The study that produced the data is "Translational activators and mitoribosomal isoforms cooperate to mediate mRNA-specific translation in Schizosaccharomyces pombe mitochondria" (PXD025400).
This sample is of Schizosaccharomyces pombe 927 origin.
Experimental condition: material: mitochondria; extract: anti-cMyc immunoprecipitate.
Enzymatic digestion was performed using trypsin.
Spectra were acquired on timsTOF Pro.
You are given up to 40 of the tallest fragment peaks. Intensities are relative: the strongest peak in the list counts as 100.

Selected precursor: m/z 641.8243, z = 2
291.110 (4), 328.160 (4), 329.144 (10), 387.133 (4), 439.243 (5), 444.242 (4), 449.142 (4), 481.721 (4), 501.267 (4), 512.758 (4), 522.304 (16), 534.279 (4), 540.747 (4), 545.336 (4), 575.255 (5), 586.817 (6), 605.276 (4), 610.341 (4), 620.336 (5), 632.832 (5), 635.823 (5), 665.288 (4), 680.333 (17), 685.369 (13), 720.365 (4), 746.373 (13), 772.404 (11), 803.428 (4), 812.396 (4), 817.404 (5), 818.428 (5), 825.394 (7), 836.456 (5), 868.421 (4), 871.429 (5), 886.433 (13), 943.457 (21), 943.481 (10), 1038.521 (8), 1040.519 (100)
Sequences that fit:
1. IEPGNSYFVTR [high, 99%]
PTMs: none; Calculated mass: 1281.6354 Da; Precursor mass error: -1.0 ppm; Explained intensity: 51%; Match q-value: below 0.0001; From protein: Aspartyl aminopeptidase 1 (ape4, O36014); Location: 57-67; Organism: Schizosaccharomyces pombe; Neutral mass: 1281.634 Da
Ions assigned:
mz,ion
522.304,y4
632.832,precursor-H2O 2+
685.369,y5
772.404,y6
868.421,y7-H2O
886.433,y7
943.457,y8
1040.519,y9